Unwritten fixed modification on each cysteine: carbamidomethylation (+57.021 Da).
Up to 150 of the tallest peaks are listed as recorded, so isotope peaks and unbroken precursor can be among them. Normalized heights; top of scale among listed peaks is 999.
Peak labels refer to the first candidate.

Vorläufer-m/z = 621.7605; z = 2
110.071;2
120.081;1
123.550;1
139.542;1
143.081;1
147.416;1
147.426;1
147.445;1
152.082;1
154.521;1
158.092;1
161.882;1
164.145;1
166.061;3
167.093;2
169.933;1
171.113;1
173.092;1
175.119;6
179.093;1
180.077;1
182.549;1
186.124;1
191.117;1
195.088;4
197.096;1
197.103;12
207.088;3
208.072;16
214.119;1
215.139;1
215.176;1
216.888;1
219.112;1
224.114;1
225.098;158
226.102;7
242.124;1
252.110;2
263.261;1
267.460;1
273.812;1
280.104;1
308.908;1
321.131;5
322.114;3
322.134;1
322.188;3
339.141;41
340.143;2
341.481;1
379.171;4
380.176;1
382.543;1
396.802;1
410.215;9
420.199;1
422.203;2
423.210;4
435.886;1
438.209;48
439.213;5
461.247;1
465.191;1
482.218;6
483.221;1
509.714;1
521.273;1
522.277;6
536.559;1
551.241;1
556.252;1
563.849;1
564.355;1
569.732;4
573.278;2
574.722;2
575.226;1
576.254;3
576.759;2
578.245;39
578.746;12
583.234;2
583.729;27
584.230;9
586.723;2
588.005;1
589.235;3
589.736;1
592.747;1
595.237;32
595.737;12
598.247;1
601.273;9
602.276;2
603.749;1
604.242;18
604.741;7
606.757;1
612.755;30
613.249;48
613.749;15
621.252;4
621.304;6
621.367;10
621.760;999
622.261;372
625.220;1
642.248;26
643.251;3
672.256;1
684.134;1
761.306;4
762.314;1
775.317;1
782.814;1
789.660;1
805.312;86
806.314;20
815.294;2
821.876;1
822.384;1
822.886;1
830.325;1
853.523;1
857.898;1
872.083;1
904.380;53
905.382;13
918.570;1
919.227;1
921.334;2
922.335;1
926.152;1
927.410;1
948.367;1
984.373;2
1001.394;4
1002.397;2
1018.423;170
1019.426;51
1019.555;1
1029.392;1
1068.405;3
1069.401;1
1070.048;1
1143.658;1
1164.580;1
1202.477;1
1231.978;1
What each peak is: 175.12 (y1 +R), 322.19 (y2 +F), 482.22 (y3 +C), 642.25 (y4 +C), 805.31 (y5 +Y), 904.38 (y6 +V), 1018.42 (y7 +N), 509.71 (y7^2), 578.25 (y8^2 +H), 225.10 (b2 +SH), 339.14 (b3 +N), 438.21 (b4 +V), 601.27 (b5 +Y), 761.31 (b6 +C), 921.33 (b7 +C), 1068.41 (b8 +F), 158.09 (y1-NH3), 465.19 (y3-NH3), 625.22 (y4-NH3), 1001.39 (y7-NH3), 569.73 (y8-NH3^2), 207.09 (b2-H2O), 321.13 (b3-H2O), 322.11 (b3-NH3), 420.20 (b4-H2O), 197.10 (a2), 410.22 (a4), 573.28 (a5), 612.76 (prec-H2O^2), 613.25 (prec-NH3^2), 621.76 (prec^2), 186.12 (internal NV-CO), 214.12 (internal NV), 224.11 (internal HN-CO), 252.11 (internal HN), 110.07 (H immonium), 120.08 (F immonium), 226.10 (b2 13C), 322.13 (b3-H2O 13C), 340.14 (b3 13C), 439.21 (b4 13C), 483.22 (y3 13C), 578.75 (y8^2 13C), 602.28 (b5 13C), 613.75 (prec-NH3^2 13C), 622.26 (prec^2 13C), 643.25 (y4 13C), 762.31 (b6 13C), 806.31 (y5 13C), 905.38 (y6 13C), 922.34 (b7 13C), 1002.40 (y7-NH3 13C), 1019.43 (y7 13C), 1069.40 (b8 13C)
Top hit: SHNVYCCFR
Assignment confidence: 0.99
Modifications: only the fixed ones
Precursor mass error: -0.4 ppm
Matched intensity: 91%
Stretches of unproven order: none

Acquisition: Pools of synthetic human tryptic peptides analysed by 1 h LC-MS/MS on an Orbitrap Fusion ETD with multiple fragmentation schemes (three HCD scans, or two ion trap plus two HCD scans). Recorded for this sample: run type: standard. These are HCD spectra. Sample: chemically synthesised peptides.